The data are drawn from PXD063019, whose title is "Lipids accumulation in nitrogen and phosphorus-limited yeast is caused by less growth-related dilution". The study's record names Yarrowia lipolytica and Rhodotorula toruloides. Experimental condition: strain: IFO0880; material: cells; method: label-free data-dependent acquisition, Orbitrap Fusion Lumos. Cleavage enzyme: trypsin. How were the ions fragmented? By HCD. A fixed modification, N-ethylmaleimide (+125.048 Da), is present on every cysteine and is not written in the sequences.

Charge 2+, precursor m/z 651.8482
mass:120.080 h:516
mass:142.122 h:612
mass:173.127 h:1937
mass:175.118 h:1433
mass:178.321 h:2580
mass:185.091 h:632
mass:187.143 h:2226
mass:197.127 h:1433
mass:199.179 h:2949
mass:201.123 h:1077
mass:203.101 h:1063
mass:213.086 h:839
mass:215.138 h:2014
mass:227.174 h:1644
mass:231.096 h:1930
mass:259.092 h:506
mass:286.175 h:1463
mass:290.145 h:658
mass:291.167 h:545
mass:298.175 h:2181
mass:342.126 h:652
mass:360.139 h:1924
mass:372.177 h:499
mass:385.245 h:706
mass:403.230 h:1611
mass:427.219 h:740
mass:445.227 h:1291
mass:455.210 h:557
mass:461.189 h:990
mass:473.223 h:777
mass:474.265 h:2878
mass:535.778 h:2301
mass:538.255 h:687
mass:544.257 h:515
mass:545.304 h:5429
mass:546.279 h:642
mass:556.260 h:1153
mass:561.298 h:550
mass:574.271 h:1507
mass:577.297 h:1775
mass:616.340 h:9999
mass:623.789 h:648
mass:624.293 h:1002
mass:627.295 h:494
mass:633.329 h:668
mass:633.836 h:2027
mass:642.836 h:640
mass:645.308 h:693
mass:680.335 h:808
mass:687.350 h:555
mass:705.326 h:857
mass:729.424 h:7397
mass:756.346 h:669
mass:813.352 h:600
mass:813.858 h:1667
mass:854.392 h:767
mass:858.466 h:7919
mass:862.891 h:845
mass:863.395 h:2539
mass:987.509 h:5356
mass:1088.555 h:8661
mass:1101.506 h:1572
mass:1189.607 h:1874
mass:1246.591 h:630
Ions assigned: y(1) 175.118; y(2) 290.145; y(3) 403.230; y(4) 474.265; y(5) 545.304; y(6) 616.340; y(7) 729.424; y(8) 858.466; y(9) 987.509; y(10) 1088.555; y(11) 1189.607; b(2) 215.138; b(4) 445.227; b(5) 574.271; b(6) 687.350; y(10)-H2O 2+ 535.778; b(2)-H2O 197.127; b(3)-H2O 298.175; b(4)-H2O 427.219; b(5)-H2O 556.260; a(2) 187.143; a(5) 546.279; prec-H2O 2+ 642.836; int. TT-H2O 185.091; int. TT 203.101; int. TE-H2O 213.086; int. TE 231.096; int. EE 259.092; int. TEE-H2O 342.126; int. TEE 360.139; int. EEI 372.177; int. TTEE 461.189; int. TEEI 473.223
Suggested sequence: LTTEEIAAALDR [secure]
PTMs: none | Cleavages seen: 11 of 11 | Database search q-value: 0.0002 | Precursor neutral mass: 1301.682 Da | Order not fixed by the main ion series: none